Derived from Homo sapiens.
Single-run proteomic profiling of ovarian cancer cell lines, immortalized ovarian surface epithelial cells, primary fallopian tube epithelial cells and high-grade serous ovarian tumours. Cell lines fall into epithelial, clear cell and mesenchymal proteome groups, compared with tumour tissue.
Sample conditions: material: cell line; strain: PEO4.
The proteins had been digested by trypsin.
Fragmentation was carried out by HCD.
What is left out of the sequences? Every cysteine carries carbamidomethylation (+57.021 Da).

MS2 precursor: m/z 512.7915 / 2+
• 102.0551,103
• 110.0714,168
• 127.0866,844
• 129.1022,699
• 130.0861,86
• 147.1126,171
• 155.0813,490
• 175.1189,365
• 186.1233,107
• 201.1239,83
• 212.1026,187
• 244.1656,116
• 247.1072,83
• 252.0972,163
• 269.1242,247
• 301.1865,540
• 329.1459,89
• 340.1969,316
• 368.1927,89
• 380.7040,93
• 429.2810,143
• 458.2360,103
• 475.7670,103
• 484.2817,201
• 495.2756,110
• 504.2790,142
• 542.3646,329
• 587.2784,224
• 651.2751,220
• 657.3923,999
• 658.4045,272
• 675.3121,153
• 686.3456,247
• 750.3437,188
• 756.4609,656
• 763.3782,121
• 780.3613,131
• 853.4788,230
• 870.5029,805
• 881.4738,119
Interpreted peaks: 147.11 = y1 +K | 244.17 = y2 +P | 301.19 = y3 +G | 429.28 = y4 +K | 542.36 = y5 +L | 657.39 = y6 +D | 756.46 = y7 +V | 870.50 = y8 +N | 484.28 = y9^2 +P | 155.08 = b2 +GP | 269.12 = b3 +N | 368.19 = b4 +V | 129.10 = y1-H2O | 130.09 = y1-NH3 | 853.48 = y8-NH3 | 475.77 = y9-NH3^2 | 252.10 = b3-NH3 | 127.09 = a2 | 340.20 = a4 | 504.28 = parent-NH3^2 | 186.12 = KG internal | 212.10 = PN internal | 329.15 = NVD internal
Proposed peptides:
- GPNVDLKGPK (confidence 99%)
Modifications: none
Molecular formula: C45H77N13O14
Matched intensity: 74%
Protein: Protein AHNAK2 (AHNAK2, Q8IVF2)
Protein's organism: Homo sapiens
Order not shown by the fragments: none